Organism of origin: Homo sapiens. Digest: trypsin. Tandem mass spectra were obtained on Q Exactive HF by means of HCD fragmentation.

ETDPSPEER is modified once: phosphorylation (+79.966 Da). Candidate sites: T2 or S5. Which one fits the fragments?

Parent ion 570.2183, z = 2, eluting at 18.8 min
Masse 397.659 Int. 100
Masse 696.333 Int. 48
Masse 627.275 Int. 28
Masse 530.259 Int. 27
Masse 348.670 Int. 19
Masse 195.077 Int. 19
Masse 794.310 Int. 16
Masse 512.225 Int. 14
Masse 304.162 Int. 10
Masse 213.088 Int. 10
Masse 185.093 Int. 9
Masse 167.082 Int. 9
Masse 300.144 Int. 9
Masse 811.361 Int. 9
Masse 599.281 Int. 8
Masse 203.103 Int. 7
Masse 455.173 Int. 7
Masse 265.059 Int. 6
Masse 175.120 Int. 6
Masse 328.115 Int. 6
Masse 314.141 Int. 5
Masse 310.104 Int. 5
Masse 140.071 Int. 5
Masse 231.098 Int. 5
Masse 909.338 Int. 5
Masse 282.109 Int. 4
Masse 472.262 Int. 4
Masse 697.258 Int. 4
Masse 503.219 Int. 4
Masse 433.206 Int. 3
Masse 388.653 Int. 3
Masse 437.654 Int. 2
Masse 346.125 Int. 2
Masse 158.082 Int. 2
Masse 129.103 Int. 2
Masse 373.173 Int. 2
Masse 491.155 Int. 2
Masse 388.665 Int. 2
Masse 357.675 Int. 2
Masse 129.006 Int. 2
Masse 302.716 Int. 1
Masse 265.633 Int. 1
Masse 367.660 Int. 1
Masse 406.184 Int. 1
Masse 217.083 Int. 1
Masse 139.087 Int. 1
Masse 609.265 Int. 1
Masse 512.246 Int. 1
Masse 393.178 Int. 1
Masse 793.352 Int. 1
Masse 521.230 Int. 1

Site assignment: S5 (ETDPS(ph)PEER). The evidence from y6++ at 397.659, y7++ at 455.173 and y6+ at 794.310 fits S5 and not T2.

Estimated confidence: confident, 99%
Fragment matches: 175.120: y1+, 203.103: a2+, 213.088: b2-H2O+, 217.083: internal-TD, 231.098: b2+, 265.059: internal-PS(ph), 265.633: y4++, 300.144: y5-H3PO4++, 304.162: y2+, 328.115: b3-H2O+, 346.125: b3+, 348.670: y6-H3PO4++, 388.653: y6-H2O++, 397.659: y6++, 406.184: y7-H3PO4++, 433.206: y3+, 455.173: y7++, 491.155: internal-PS(ph)PE, 512.246: y4-H2O+, 521.230: precursor-H3PO4++, 530.259: y4+, 599.281: y5-H3PO4+, 696.333: y6-H3PO4+, 697.258: y5+, 794.310: y6+, 811.361: y7-H3PO4+, 909.338: y7+